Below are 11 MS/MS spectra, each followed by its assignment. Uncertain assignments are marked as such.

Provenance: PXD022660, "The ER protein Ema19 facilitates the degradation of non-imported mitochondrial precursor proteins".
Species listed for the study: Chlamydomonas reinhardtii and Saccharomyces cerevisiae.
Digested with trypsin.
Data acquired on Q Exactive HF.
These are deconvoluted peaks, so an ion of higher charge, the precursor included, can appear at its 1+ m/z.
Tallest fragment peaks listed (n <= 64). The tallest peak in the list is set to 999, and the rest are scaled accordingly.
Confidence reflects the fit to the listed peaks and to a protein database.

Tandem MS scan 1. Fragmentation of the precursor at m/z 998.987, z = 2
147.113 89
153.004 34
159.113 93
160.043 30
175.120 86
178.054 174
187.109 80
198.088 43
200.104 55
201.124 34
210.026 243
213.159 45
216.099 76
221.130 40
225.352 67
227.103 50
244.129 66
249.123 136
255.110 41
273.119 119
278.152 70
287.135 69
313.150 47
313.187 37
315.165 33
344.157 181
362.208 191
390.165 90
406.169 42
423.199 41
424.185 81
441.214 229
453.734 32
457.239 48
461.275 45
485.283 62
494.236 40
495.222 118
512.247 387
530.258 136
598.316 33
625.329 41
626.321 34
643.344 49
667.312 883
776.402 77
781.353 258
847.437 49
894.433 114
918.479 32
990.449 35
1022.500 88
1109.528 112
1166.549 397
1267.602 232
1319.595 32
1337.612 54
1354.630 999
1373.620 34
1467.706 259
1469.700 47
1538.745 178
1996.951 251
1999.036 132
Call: SVGSQAISTGSGALNPEYMK
Conf.: high
Identified fragments: 147.113 -> y1, 159.113 -> a2, 187.109 -> b2, 198.088 -> SQ-H2O internal, 200.104 -> QA internal, 201.124 -> IS internal, 216.099 -> SQ internal, 227.103 -> PE internal, 244.129 -> b3, 255.110 -> GSQ-H2O internal, 273.119 -> GSQ internal, 278.152 -> y2, 287.135 -> SQA internal, 313.150 -> b4-H2O, 313.187 -> QAI internal, 344.157 -> GSQA internal, 390.165 -> PEY internal, 424.185 -> y3-NH3, 441.214 -> y3, 512.247 -> b6-H2O, 530.258 -> b6, 625.329 -> b7-H2O, 626.321 -> b7-NH3, 643.344 -> b7, 667.312 -> y5, 781.353 -> y6, 894.433 -> y7, 1022.500 -> y9, 1109.528 -> y10, 1166.549 -> y11, 1267.602 -> y12, 1337.612 -> y13-NH3, 1354.630 -> y13, 1467.706 -> y14, 1538.745 -> y15, 1996.951 -> precursor

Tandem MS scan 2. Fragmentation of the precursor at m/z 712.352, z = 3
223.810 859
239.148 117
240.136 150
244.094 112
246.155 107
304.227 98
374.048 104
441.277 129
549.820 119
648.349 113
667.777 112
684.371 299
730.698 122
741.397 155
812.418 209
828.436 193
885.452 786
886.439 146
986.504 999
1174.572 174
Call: KQLAQDQM[+15.9949]STTGSNSAGHKK with an M+2 precursor
Conf.: fairly high
Identified fragments: 239.148 -> b2-H2O, 240.136 -> b2-NH3, 441.277 -> b4, 684.371 -> b6, 741.397 -> y7, 812.418 -> b7, 828.436 -> y8, 885.452 -> y9, 986.504 -> y10, 1174.572 -> y12

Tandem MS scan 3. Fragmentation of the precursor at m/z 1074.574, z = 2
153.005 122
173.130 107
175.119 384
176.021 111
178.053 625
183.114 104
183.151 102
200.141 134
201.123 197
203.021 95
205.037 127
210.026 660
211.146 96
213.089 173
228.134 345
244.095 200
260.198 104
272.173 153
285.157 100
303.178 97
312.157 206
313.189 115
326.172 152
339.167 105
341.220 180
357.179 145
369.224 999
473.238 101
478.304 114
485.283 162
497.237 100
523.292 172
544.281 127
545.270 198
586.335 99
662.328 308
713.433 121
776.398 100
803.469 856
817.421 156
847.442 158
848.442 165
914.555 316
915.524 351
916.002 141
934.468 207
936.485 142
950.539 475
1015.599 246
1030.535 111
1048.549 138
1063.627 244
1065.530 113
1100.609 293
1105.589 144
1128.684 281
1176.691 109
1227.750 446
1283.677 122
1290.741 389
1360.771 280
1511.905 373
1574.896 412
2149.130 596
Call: ATAESDLVFLGLIGIYDPPR with an M+1 precursor
Conf.: low
Identified fragments: 175.119 -> y1, 272.173 -> y2, 369.224 -> y3, 817.421 -> y7, 934.468 -> b9, 1100.609 -> y10, 1360.771 -> y12

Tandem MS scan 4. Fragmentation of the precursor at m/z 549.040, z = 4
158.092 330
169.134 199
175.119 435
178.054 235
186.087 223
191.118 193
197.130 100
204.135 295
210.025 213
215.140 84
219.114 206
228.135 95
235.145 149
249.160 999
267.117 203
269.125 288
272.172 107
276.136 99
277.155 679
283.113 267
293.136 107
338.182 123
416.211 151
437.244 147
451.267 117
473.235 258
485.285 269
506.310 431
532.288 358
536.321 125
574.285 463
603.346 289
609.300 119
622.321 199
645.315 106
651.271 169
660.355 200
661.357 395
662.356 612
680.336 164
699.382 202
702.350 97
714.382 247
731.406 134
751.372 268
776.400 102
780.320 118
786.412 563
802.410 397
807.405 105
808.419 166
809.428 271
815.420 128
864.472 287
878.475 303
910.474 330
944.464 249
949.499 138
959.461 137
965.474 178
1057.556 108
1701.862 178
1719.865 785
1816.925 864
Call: LYVPPADNKHIELQTGPDGK with an M+1 precursor
Conf.: high
Identified fragments: 204.135 -> y2, 249.160 -> a2, 277.155 -> b2, 416.211 -> y4, 473.235 -> y5, 574.285 -> y6, 702.350 -> y7, 776.400 -> y14(2+), 815.420 -> y8, 944.464 -> y9, 949.499 -> y18-H2O(2+), 1057.556 -> y10, 1719.865 -> y16, 1816.925 -> y17

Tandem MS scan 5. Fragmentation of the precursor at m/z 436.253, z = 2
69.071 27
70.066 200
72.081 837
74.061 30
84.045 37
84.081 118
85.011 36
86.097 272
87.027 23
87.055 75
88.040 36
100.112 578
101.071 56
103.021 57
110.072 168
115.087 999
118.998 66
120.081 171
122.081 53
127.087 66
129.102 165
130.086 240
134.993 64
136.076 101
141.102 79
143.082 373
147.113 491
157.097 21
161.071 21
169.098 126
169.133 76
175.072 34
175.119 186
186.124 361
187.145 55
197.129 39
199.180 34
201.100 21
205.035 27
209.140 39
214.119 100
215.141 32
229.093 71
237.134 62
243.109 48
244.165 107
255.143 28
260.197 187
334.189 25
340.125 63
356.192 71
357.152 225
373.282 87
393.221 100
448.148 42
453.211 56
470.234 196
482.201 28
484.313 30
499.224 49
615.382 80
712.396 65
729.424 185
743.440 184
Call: [+43.0058]-VNNQLIK
Conf.: fairly high
Identified fragments: 72.081 -> immonium V, 84.045 -> immonium Q-NH3, 84.081 -> immonium K-NH3, 86.097 -> immonium L/I, 87.055 -> immonium N, 101.071 -> immonium Q, 115.087 -> a1, 129.102 -> y1-H2O, 130.086 -> y1-NH3, 143.082 -> b1, 147.113 -> y1, 201.100 -> NN-CO internal, 229.093 -> NN internal, 243.109 -> NQ internal, 260.197 -> y2, 356.192 -> NQL internal, 357.152 -> NNQ internal, 373.282 -> y3, 470.234 -> NNQL internal, 482.201 -> b4-NH3, 484.313 -> y4-NH3, 499.224 -> b4, 615.382 -> y5, 712.396 -> y6-NH3, 729.424 -> y6

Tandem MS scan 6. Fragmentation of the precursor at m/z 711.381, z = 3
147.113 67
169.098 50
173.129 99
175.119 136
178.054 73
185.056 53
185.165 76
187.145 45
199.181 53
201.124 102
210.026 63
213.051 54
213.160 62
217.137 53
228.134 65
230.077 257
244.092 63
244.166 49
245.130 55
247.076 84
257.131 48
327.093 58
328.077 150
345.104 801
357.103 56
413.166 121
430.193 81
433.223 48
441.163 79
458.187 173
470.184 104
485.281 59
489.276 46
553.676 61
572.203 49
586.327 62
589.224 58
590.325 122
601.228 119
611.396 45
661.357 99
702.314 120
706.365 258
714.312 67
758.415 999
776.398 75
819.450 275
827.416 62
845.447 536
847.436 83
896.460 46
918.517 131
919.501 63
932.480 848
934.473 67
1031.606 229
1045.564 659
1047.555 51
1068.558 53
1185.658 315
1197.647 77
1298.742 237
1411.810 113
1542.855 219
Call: MDGVDQLNNILVIGMTNRK with an M+1 precursor
Conf.: medium
Identified fragments: 147.113 -> y1, 247.076 -> b2, 706.365 -> y6, 819.450 -> y7, 918.517 -> y8, 1031.606 -> y9

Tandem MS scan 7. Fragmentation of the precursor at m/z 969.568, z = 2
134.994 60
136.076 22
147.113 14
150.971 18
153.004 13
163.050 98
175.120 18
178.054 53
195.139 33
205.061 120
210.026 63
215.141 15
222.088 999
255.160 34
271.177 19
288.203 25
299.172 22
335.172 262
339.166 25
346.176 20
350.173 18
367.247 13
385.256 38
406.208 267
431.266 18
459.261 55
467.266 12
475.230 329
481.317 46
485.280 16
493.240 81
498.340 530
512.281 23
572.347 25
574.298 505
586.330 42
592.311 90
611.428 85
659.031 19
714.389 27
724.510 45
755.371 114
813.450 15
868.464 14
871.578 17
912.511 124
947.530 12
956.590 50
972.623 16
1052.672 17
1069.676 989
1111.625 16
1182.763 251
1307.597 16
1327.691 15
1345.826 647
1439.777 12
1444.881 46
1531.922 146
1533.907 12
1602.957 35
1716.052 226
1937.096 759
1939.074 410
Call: M[+15.9949]TPLAQPLPTLLTKLQR with an M+1 precursor
Conf.: very low
Identified fragments: 175.120 -> y1, 755.371 -> b7, 868.464 -> b8, 871.578 -> y7, 972.623 -> y8, 1069.676 -> y9, 1182.763 -> y10

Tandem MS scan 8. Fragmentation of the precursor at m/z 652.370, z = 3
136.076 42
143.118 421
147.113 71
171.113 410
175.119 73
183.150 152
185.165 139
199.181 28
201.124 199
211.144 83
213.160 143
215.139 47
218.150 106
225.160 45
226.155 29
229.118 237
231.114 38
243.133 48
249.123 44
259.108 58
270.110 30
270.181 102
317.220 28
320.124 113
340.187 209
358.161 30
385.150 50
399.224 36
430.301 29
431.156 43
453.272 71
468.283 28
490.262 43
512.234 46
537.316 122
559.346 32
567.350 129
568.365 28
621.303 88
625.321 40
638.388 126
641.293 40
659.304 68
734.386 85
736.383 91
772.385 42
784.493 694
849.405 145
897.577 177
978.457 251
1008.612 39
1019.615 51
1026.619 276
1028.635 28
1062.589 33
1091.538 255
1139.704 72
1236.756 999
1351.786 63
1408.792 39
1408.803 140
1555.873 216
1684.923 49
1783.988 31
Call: AVVEFGDPIEIPKELVAK with an M+1 precursor
Conf.: high
Identified fragments: 143.118 -> a2, 147.113 -> y1, 171.113 -> b2, 183.150 -> PI-CO internal, 185.165 -> LV-CO internal, 201.124 -> y2-NH3, 211.144 -> PI internal, 213.160 -> LV internal, 215.139 -> IE-CO internal, 218.150 -> y2, 226.155 -> PK internal, 229.118 -> VE internal, 243.133 -> IE internal, 270.110 -> GDP internal, 270.181 -> b3, 317.220 -> y3, 320.124 -> FGD internal, 340.187 -> PIE internal, 399.224 -> b4, 430.301 -> y4, 453.272 -> PIEI internal, 468.283 -> EIPK internal, 559.346 -> y5, 567.350 -> PKELV internal, 638.388 -> PKELVA internal, 784.493 -> y7, 897.577 -> y8, 1008.612 -> y9-H2O, 1026.619 -> y9, 1139.704 -> y10, 1236.756 -> y11, 1351.786 -> y12, 1408.803 -> y13, 1555.873 -> y14, 1684.923 -> y15, 1783.988 -> y16

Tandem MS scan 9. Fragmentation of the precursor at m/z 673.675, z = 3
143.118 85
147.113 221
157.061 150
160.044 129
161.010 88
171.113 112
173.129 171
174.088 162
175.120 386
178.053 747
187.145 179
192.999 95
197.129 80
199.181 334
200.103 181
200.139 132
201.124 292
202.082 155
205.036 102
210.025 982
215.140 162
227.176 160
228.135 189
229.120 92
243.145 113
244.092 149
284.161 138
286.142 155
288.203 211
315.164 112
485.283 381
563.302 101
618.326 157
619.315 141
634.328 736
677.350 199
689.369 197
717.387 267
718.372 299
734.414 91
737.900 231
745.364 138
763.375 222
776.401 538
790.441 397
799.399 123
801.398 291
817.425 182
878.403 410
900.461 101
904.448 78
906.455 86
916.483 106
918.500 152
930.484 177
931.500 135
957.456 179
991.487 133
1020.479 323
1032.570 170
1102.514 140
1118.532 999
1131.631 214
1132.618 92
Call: NSDQVDLDVNKLTNVTSR with an M+1 precursor
Conf.: low
Other contenders: NSDQ[+0.9840]VDLDVNKLTNVTSR (very low)
Identified fragments (top candidate): 174.088 -> a2, 175.120 -> y1, 202.082 -> b2, 677.350 -> y6, 737.900 -> y13(2+), 790.441 -> y7, 900.461 -> y16-NH3(2+), 1032.570 -> y9, 1131.631 -> y10

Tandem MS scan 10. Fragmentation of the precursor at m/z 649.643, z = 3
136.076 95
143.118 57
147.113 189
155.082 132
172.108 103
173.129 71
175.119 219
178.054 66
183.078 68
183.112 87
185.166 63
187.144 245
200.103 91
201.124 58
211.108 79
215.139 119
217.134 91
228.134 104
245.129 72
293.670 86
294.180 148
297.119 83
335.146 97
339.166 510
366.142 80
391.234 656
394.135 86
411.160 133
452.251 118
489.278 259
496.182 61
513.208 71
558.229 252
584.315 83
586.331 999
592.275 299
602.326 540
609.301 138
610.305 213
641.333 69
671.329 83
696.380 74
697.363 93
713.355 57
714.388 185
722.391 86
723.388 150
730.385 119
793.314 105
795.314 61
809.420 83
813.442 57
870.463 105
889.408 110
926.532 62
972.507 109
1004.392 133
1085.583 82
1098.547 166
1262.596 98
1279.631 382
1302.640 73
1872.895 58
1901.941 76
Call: GGGGGGGVLVDGM[+15.9949]DASGPGSGLR with an M+1 precursor
Conf.: low
Identified fragments: 175.119 -> y1, 293.670 -> y6(2+), 489.278 -> y5, 586.331 -> y6, 713.355 -> y8-NH3, 730.385 -> y8

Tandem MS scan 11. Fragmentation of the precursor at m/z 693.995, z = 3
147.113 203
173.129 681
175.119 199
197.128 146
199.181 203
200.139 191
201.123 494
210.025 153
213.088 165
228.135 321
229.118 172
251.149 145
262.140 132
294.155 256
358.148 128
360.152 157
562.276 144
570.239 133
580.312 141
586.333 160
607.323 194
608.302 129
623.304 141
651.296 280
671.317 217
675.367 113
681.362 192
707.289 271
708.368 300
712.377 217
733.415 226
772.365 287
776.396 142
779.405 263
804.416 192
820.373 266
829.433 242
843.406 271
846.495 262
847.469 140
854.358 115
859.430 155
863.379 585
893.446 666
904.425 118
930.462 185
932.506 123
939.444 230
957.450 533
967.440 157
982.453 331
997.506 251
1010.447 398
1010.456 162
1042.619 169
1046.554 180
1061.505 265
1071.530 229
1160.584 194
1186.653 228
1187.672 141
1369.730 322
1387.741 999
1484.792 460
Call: [+43.0058]-LHYGHPDFINATFM[+15.9949]TTR
Conf.: fairly high
Identified fragments: 175.119 -> y1, 294.155 -> b2, 358.148 -> HYG internal, 360.152 -> PDF internal, 562.276 -> b9(2+), 607.323 -> y5-CH4SO, 623.304 -> a5, 651.296 -> b5, 671.317 -> y5, 708.368 -> y6-CH4SO, 772.365 -> y6, 779.405 -> y7-CH4SO, 843.406 -> y7, 863.379 -> b7, 893.446 -> y8-CH4SO, 939.444 -> y8-H2O, 957.450 -> y8, 982.453 -> a8, 1010.447 -> b8